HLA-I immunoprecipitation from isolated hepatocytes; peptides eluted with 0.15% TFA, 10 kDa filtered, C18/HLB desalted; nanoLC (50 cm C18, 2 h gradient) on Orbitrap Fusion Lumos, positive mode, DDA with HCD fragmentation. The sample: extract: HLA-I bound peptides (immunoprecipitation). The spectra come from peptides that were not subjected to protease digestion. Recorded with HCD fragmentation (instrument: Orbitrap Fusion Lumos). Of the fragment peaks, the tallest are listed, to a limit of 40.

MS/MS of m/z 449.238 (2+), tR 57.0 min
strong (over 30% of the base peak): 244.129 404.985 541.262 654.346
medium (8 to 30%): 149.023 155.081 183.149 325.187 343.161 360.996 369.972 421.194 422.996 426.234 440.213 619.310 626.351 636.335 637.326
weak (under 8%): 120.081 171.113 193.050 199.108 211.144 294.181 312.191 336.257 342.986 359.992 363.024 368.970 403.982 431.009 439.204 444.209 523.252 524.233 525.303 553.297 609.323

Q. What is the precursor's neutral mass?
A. 896.461 Da, calculated as (m/z − 1.00728) × 2.

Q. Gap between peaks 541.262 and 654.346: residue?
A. Gap of 113.084 observed, consistent with residue mass 113.084 for leucine or isoleucine (L/I).

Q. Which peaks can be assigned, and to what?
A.
y3	244.129
b2	199.108
b3	312.191
b4	426.234
b5	541.262
b6	654.346
b3-H2O	294.181
b5-H2O	523.252
b5-NH3	524.233
b6-H2O	636.335
b6-NH3	637.326
a2	171.113
a6	626.351
PG internal	155.081
PI-CO internal	183.149
PI internal	211.144
PIN internal	325.187
IND internal	343.161
PIND internal	440.213
PINDL internal	553.297

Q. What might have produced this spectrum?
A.
#1 TPINDLPGA (99%)

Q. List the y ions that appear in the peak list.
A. y3.

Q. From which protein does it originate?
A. Gamma-adducin (ADD3, Q9UEY8), residues 117 to 125.

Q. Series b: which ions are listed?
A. b2, b3, b4, b5 and b6.